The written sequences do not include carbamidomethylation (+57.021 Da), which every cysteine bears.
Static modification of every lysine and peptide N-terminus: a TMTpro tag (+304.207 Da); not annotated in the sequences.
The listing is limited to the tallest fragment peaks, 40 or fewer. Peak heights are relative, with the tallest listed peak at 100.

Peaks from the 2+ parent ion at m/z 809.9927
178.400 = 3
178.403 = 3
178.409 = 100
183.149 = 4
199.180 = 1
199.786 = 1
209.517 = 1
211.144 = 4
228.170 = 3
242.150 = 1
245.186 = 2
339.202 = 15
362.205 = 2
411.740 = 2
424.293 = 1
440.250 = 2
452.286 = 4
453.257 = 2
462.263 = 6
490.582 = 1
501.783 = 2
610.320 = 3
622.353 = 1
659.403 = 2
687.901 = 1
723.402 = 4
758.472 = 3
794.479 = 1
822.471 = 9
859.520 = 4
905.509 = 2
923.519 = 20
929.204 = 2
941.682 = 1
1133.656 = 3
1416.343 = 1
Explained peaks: 245.19 [y2 +LL], 610.32 [b3 +GM[+15.9949]T], 723.40 [b4 +L], 822.47 [b5 +V], 923.52 [b6 +T], 1133.66 [b8 +PL], 659.40 [b4-CH4SO], 758.47 [b5-CH4SO], 859.52 [b6-CH4SO], 905.51 [b6-H2O], 794.48 [a5]
First choice: GM[+15.9949]TLVTPLQLLL
Posterior probability: 99%
Also possible: nothing close
PTMs: oxidation on M2 | Elemental formula: C68[13C]7H132N14[15N]2O20S | Theoretical neutral mass: 1617.9700 Da | Intensity explained: 24% | Backbone bonds with an ion: 6 of 11 | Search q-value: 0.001 | Protein match: ATP-dependent RNA helicase A (DHX9, Q08211) | Protein's organism: Homo sapiens | Neutral mass: 1617.971 Da

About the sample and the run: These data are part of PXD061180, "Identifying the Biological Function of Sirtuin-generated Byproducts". Species of origin: Homo sapiens. Sample details: strain: HCT116; material: cell lysate; extract: soluble fraction after 48-58 °C heat gradient; multiplexed treatments: water control, O-acetyl-ADP-ribose, ADP-ribose, nicotinamide, NAD, AMP (1 mM each). Protease used: trypsin. MS2 spectra: HCD, acquired on Orbitrap Fusion Lumos.